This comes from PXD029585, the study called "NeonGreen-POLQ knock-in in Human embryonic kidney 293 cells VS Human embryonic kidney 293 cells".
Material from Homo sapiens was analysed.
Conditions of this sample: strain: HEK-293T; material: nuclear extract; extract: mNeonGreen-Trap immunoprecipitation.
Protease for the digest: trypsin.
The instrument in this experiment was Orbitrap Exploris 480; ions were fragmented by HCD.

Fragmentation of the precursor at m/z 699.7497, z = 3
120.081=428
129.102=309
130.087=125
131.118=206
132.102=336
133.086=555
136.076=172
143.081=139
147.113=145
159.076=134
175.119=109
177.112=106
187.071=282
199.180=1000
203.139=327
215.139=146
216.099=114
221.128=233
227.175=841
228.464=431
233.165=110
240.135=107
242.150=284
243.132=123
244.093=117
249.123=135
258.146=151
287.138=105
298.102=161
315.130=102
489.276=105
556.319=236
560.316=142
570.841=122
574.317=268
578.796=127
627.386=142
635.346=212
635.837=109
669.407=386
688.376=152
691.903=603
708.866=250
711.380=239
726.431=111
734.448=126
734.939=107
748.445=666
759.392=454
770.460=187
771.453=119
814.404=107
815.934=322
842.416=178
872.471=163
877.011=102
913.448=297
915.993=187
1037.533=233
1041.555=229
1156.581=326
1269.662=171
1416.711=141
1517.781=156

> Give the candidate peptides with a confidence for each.
TRQAVITKELIEIISGAAAL
P(correct): 99%

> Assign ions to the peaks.
132.102 y1 +L; 203.139 y2 +A; 771.453 y15++; 556.319 b5; 669.407 b6 +I; 770.460 b7 +T; 570.841 b10++ +KEL; 627.386 b11++ +I; 691.903 b12++ +E; 748.445 b13++ +I; 877.011 b16++ +ISG; 216.099 internal SGA; 240.135 internal ISG-H2O; 258.146 internal ISG
Likely interfering peptide: LLLQGEADQSLLTFIDKAMHGELQK, charge 4, m/z 700.37; its peaks: 147.113 y1; 227.175 b2; 574.317 y5; 711.380 y6; 842.416 y7; 1041.555 y9; 1156.581 y10; 1269.662 y11; 1517.781 y13